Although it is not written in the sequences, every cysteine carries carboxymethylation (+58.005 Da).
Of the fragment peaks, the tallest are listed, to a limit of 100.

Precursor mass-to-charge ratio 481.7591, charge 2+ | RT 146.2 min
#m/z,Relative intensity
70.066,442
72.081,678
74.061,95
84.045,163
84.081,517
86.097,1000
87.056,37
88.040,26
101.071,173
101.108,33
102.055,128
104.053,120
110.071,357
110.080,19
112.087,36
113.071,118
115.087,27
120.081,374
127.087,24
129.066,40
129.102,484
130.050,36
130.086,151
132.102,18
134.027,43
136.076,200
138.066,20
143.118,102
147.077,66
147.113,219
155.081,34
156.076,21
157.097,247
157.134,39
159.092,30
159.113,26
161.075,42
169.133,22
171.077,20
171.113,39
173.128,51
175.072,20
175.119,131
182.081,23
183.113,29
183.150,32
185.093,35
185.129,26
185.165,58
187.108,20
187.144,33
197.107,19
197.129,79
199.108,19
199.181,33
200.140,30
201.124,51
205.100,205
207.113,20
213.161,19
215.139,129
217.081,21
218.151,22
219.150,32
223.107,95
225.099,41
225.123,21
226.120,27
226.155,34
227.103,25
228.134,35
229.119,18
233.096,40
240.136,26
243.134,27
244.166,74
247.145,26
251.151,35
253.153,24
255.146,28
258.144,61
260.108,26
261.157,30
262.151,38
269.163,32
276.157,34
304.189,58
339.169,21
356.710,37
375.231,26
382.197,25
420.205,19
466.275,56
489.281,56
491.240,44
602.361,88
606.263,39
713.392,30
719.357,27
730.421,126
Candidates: {"TMQLNLSR": "99%"}
Modifications: none
Elemental formula: C39H71N13O13S
Intensity explained: 27%
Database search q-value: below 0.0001
Order taken from the database: T1-M2
Fragment matches:
imm(L/I): 86.097
a2+: 205.100
imm(Q): 101.071
imm(Q-NH3): 84.045
y1+: 175.119
y6+: 730.421
imm(M): 104.053
a1+: 74.061
y5+: 602.361
y4+: 489.281
b2+: 233.096
y2+: 262.151
imm(N): 87.056
y6-H2O++: 356.710
imm(R-NH3): 112.087
y6-NH3+: 713.392
y3+: 375.231

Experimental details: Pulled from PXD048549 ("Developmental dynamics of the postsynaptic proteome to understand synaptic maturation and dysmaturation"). The study covers Callithrix jacchus and Mus musculus. The sample: health: normal; time: adult; extract: postsynaptic density fraction. Digestion: trypsin. The measurements used Q Exactive HF-X as the mass spectrometer and HCD for fragmentation.